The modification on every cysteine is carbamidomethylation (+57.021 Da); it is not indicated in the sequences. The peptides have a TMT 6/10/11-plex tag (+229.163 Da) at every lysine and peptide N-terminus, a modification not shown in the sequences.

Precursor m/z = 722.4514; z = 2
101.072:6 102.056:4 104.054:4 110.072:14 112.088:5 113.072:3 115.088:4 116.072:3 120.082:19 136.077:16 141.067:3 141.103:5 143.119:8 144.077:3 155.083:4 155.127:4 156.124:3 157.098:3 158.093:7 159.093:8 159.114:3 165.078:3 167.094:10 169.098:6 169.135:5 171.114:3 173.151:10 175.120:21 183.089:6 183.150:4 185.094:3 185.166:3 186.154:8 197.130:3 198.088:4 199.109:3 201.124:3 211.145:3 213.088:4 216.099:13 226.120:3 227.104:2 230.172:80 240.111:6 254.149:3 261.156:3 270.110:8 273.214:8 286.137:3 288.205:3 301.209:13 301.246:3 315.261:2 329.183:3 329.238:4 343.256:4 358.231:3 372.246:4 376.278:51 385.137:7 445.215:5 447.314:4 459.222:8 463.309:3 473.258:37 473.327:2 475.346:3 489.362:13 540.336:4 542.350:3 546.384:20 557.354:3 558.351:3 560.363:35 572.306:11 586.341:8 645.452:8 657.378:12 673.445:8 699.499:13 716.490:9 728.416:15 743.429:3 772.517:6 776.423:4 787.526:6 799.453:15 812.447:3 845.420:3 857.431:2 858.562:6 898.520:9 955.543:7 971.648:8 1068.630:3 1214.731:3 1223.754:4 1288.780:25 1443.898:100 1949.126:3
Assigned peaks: 230.172 -> tag ion, 273.214 -> a1, 301.209 -> b1, 358.231 -> b2, 376.278 -> y1, 473.258 -> b3, 489.362 -> y2, 546.384 -> y3, 558.351 -> a4, 586.341 -> b4, 645.452 -> y4, 657.378 -> b5, 716.490 -> y5, 728.416 -> b6, 787.526 -> y6, 799.453 -> b7, 858.562 -> y7, 898.520 -> b8, 955.543 -> b9, 971.648 -> y8, 1068.630 -> b10, 1443.898 -> precursor
Best match: AGDIAAAVGLK [very strong]
Modified residues: only the fixed ones; Calculated monoisotopic mass: 1442.8863 Da; Matched intensity: 49%; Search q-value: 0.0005; Species: Cupriavidus necator; Measured neutral mass: 1442.888 Da

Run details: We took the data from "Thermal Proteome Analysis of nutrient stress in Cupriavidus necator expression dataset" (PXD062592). Sample: Cupriavidus necator H16. Conditions of this sample: strain: H16; material: cells. Digest: trypsin. The data come from Q Exactive. Peaks come from MaxQuant's processed lists, in which most multiply charged fragments are given as 1+.